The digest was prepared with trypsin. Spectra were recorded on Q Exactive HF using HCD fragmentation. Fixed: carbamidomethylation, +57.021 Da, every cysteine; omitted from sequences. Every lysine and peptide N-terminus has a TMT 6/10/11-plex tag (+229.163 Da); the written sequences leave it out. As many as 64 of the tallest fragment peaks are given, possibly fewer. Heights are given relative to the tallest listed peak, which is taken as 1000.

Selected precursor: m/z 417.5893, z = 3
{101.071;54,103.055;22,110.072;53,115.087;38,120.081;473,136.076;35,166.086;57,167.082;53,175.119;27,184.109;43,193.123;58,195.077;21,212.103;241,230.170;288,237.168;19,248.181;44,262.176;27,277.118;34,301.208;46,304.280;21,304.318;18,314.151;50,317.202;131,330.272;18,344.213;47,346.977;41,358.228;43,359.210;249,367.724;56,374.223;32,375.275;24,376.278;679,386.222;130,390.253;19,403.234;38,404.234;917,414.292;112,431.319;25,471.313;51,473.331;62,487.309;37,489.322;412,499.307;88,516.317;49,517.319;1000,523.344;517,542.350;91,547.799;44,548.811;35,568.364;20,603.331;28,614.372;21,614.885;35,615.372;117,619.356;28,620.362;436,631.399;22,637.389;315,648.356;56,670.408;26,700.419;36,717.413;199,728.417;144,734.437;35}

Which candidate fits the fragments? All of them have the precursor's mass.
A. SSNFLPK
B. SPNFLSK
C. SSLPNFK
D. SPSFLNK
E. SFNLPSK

C (SSLPNFK).

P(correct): 0.99
Explained peaks: imm F at 120.081, internal-PN-CO at 184.109, internal-PN at 212.103, tag ion at 230.170, y2²⁺ at 262.176, b1 at 317.202, y4-NH3²⁺ at 359.210, y4²⁺ at 367.724, y1 at 376.278, b2-H2O at 386.222, b2 at 404.234, a3 at 489.322, b3-H2O at 499.307, b3 at 517.319, y2 at 523.344, b4 at 614.372, y3-NH3 at 620.362, y3 at 637.389, a5 at 700.419, y4-NH3 at 717.413, b5 at 728.417, y4 at 734.437